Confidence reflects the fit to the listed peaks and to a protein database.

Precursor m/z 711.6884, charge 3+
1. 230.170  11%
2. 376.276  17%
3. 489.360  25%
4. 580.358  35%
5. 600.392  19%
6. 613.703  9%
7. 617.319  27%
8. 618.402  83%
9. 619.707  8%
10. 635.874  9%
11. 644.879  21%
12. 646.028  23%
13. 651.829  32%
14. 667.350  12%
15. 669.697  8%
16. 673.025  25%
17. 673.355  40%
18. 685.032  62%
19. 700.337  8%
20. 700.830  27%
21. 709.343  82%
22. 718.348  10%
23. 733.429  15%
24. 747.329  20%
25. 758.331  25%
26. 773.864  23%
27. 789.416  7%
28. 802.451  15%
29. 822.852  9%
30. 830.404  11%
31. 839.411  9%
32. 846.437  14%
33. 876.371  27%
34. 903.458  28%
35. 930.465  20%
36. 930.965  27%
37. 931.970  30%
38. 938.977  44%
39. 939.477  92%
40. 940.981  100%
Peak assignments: 618.402 y3, 709.343 b8-H3PO4^2, 580.358 y6-H3PO4^2, 651.829 b7-H3PO4^2, 876.371 b5, 617.319 b6^2, 758.331 b8^2, 489.360 y2, 773.864 b9-H3PO4^2, 644.879 y7-H3PO4^2, 747.329 b4, 600.392 y3-H2O, 376.276 y1, 733.429 y4, 802.451 y5-H3PO4, 846.437 y10-H3PO4^2, 830.404 b10-H3PO4^2, 230.170 whole tag, 822.852 b9^2, 789.416 y9-H3PO4^2
Top candidate: [TMT6plex]-NNC[Carbamidomethyl]EEK[TMT6plex]S[Phospho]DELK[TMT6plex], probability 99%
Chemical formula: C77[13C]12H149N19[15N]3O33PS
Theoretical neutral mass: 2132.0429 Da
Precursor mass error: +0.2 ppm
Matched intensity: 47%
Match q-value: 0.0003
From protein: Uncharacterized protein (PF3D7_1028600, Q8IJB8)
Protein's organism: Plasmodium falciparum
Precursor neutral mass: 2132.043 Da
Order not fixed by the main ion series: N1-E4

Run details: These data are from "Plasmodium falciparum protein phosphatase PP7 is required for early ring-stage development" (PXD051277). Species: Plasmodium falciparum 3D7. Experimental condition: strain: 3D7 DiCre PP7-HA:loxP; material: schizonts (saponin-lysed parasite pellet); medium: RPMI 1640 with Albumax II in human erythrocytes; extract: SMOAC phosphopeptide enrichment, basic reversed-phase fractionation; tmt channels: vehicle (DMSO) vs rapamycin-induced PP7 disruption, 5 each; fraction: fraction 4. Cleavage enzyme: trypsin. Instrument = Orbitrap Eclipse; fragmentation = CID.